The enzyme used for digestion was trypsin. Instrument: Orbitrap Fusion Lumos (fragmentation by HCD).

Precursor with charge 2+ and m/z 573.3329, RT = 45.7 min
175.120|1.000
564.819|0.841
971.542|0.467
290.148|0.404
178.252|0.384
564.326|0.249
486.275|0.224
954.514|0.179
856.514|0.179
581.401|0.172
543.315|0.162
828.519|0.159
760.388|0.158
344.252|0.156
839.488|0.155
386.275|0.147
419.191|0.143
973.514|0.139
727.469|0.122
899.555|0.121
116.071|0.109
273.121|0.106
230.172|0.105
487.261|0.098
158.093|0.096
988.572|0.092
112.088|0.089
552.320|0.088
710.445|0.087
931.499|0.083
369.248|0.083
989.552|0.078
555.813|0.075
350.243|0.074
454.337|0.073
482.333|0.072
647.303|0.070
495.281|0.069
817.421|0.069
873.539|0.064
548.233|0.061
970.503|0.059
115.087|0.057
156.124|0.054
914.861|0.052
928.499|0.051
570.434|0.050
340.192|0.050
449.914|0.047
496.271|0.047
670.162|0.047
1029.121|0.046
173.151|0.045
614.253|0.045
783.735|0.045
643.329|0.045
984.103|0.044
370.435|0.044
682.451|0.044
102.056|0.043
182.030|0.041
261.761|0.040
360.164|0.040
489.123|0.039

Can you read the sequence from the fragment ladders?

The precursor has m/z 573.3329 and charge 2+, which gives a neutral mass of 1144.651 Da.

The y series is read from the C-terminus and starts from water plus a proton (19.018):
y1 175.120: +156.102 = R
y2 290.148: +115.028 = D
y3 419.191: +129.043 = E
y4 548.233: +129.042 = E
y5 647.303: +99.070 = V
y6 760.388: +113.085 = L/I
MH+ minus the last y ion: 385.27 = R with the terminal +229.16

b ions, from the N-terminus, starting at a proton (1.007):
b1 386.275: +385.268 = R with the terminal +229.16
b(n) 727.469: +341.194 = an open gap
b(n) 856.514: +129.045 = E
b(n) 971.542: +115.028 = D
Difference between MH+ less water and the last b ion: 156.11 = R

Match = (tmt)-RIVEEDR, mass (calc.) = 1144.640 Da. Note that the steps do not separate L from I.

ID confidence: 99%
Fragment annotation: immonium E = 102.056 | immonium R-NH3 = 112.088 | y1-NH3+ = 158.093 | y1+ = 175.120 | intact tag = 230.172 | y2-NH3+ = 273.121 | y2+ = 290.148 | b1+ = 386.275 | y3+ = 419.191 | b2-NH3+ = 482.333 | b6++ = 486.275 | y4+ = 548.233 | prec-H2O++ = 564.326 | prec-NH3++ = 564.819 | a3+ = 570.434 | b3-NH3+ = 581.401 | y5+ = 647.303 | b4-NH3+ = 710.445 | b4+ = 727.469 | y6+ = 760.388 | a5+ = 828.519 | b5-NH3+ = 839.488 | b5+ = 856.514 | b6-NH3+ = 954.514 | b6+ = 971.542